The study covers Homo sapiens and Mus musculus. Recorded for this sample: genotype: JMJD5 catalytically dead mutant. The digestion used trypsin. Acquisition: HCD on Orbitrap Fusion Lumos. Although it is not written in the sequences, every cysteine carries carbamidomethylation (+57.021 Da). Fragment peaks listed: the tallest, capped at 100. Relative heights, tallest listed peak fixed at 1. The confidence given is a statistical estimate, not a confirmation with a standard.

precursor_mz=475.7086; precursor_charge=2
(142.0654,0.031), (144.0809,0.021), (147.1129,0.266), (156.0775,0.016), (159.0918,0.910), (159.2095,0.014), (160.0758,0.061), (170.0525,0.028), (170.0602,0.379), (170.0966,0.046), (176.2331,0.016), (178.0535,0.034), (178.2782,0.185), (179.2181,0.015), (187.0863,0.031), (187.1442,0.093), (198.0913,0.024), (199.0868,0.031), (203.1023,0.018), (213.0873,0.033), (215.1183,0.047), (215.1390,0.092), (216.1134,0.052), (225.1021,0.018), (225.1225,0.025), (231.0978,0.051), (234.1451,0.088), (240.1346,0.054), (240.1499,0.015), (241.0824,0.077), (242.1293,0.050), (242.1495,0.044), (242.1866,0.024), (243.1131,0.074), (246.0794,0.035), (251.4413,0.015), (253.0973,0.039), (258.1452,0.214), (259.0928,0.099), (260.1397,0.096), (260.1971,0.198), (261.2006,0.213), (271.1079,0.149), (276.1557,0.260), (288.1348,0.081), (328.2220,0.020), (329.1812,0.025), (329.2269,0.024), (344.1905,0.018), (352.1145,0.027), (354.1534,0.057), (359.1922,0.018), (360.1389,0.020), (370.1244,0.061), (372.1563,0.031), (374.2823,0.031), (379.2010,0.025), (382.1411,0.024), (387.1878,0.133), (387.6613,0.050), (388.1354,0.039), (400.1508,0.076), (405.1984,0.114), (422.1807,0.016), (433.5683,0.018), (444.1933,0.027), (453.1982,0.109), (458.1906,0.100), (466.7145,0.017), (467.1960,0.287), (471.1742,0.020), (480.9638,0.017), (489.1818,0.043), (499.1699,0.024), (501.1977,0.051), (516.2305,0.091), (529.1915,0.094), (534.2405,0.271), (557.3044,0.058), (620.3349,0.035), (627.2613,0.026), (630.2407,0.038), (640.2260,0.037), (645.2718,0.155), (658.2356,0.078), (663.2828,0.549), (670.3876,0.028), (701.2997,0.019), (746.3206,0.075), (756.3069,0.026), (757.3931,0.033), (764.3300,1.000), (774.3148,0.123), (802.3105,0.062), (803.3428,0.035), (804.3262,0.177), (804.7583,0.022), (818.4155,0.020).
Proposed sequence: WTEEEEK
P(correct): 99%
Not ruled out: -
PTMs: none; Calculated mass: 949.4029 Da; Mass error: -0.3 ppm; Intensity explained: 55%; Bonds covered: 6 of 6; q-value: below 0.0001; Observed mass: 949.403 Da; Residues the ladder does not order: none
Assigned peaks: 147.1129: y1 | 276.1557: y2 | 405.1984: y3 | 534.2405: y4 | 663.2828: y5 | 764.3300: y6 | 288.1348: b2 | 258.1452: y2-H2O | 387.1878: y3-H2O | 516.2305: y4-H2O | 645.2718: y5-H2O | 746.3206: y6-H2O | 260.1397: a2 | 467.1960: parent-NH3²⁺ | 203.1023: int. TE-CO | 213.0873: int. TE-H2O | 231.0978: int. TE | 241.0824: int. EE-H2O | 259.0928: int. EE | 360.1389: int. TEE | 370.1244: int. EEE-H2O | 388.1354: int. EEE | 489.1818: int. TEEE | 159.0918: immonium W
Further peaks fit a co-eluting peptide: SRIAEIHESRTK, charge 3, m/z 476.26; its peaks: 557.3044: b5 | 620.3349: y5 | 670.3876: b6 | 757.3931: y6